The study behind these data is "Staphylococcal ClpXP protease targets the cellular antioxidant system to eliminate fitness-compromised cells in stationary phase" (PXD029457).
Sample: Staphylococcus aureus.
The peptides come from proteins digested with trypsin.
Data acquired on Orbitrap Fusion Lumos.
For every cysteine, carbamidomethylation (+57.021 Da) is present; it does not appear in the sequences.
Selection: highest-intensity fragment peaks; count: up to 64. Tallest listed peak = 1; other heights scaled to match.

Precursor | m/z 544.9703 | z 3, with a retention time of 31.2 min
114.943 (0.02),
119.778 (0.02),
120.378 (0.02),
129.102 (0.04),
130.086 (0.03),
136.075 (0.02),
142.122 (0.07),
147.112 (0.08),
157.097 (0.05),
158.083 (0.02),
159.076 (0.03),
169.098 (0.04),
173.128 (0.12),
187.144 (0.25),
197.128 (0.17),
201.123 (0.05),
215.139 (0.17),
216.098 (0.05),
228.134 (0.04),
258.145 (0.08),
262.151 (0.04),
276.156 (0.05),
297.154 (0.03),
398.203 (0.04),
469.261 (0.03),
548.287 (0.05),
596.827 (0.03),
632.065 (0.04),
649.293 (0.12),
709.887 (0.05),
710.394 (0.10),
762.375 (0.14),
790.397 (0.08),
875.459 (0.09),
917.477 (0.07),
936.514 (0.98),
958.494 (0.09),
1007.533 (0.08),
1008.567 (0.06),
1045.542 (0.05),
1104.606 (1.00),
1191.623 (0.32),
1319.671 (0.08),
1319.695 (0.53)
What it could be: {"ITVGASPAPHAEILEK": "99%"}
Formula: C73H121N19O23
Calculated mass: 1631.8883 Da
Precursor mass error: +0.5 ppm
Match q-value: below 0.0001
Measured neutral mass: 1631.889 Da
Annotation:
- y10+, 1104.606
- y8+, 936.514
- y13+, 1319.695
- y11+, 1191.623
- a2+, 187.144
- b2+, 215.139
- b2-H2O+, 197.128
- int. TV-CO, 173.128
- y2-H2O+, 258.145
- y1+, 147.112
- y14++, 709.887
- int. VG, 157.097
- int. TV, 201.123
- int. GAS, 216.098
- y2+, 276.156
- y1-H2O+, 129.102
- int. VGA, 228.134
- int. PA, 169.098
- y1-NH3+, 130.086
- int. AS, 159.076